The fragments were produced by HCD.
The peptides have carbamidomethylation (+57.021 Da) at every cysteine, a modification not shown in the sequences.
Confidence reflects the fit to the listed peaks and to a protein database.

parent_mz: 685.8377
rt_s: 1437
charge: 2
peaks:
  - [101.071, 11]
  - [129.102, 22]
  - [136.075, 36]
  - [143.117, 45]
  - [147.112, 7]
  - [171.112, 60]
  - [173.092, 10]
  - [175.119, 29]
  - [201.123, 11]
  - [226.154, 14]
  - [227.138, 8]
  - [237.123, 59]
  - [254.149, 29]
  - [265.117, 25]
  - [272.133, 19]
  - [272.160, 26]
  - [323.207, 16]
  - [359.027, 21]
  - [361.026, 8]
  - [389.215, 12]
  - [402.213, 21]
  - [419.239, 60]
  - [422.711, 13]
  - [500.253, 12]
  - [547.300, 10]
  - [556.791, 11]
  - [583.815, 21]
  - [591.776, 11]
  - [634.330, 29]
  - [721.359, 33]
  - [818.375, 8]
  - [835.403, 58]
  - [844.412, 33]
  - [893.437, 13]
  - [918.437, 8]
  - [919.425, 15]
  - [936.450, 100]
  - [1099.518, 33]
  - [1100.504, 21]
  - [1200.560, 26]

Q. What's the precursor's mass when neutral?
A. 1369.661 Da = 2 × (m/z − 1.00728).

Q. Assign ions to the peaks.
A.
| m/z | ion |
|---|---|
| 175.119 | y1 |
| 419.239 | y3 |
| 547.300 | y4 |
| 634.330 | y5 |
| 721.359 | y6 |
| 835.403 | y7 |
| 936.450 | y8 |
| 1099.518 | y9 |
| 1200.560 | y10 |
| 171.112 | b2 |
| 272.160 | b3 |
| 402.213 | y3-NH3 |
| 818.375 | y7-NH3 |
| 918.437 | y8-H2O |
| 919.425 | y8-NH3 |
| 591.776 | y10-H2O(2+) |
| 254.149 | b3-H2O |
| 143.117 | a2 |
| 173.092 | int AT |
| 237.123 | int TY-CO |
| 265.117 | int TY |
| 101.071 | immonium Q |
| 136.075 | immonium Y |

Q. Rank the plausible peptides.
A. VATYTNSSQPFR (almost certain)

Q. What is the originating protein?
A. DNA polymerase delta subunit 2 (POLD2, P49005), residues 29 to 40.

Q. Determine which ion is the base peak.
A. Assignment for m/z 936.450: y8, i.e. the last 8 residues (TNSSQPFR), charge 1+.

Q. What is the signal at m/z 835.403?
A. For m/z 835.403, the assignment is y7: the last 7 residues (NSSQPFR), charge 1+.